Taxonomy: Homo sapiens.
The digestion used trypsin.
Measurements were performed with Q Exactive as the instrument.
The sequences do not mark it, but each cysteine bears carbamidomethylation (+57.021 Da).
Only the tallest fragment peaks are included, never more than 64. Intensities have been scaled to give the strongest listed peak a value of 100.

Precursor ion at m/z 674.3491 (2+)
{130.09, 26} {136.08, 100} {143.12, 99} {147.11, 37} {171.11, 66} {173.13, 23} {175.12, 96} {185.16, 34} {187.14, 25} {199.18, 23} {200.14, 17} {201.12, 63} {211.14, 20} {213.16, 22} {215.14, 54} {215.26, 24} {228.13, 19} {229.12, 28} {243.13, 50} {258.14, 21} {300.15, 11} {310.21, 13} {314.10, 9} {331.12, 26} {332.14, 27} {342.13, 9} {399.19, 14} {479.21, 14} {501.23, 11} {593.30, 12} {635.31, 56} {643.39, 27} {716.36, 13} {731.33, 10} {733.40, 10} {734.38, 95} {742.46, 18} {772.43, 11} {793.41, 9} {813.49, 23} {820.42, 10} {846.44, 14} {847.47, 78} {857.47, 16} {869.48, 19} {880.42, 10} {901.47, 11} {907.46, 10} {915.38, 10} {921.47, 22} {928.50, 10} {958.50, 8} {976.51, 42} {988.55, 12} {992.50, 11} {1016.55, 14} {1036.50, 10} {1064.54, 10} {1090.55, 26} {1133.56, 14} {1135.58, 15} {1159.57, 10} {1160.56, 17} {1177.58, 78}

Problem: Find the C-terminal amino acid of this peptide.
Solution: Aspartate [D].

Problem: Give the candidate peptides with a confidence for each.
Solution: AVSNEIVRFPTD
Certainty: firm

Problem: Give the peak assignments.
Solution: 143.12 (a2), 171.11 (b2), 258.14 (b3), 331.12 (SNE internal), 332.14 (y3), 479.21 (y4), 501.23 (b5), 635.31 (y5), 716.36 (y6-H2O), 734.38 (y6), 847.47 (y7), 869.48 (b8), 958.50 (y8-H2O), 976.51 (y8), 988.55 (a9), 1016.55 (b9), 1090.55 (y9), 1159.57 (y10-H2O), 1160.56 (y10-NH3), 1177.58 (y10)

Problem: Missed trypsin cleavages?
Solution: 1, after R8.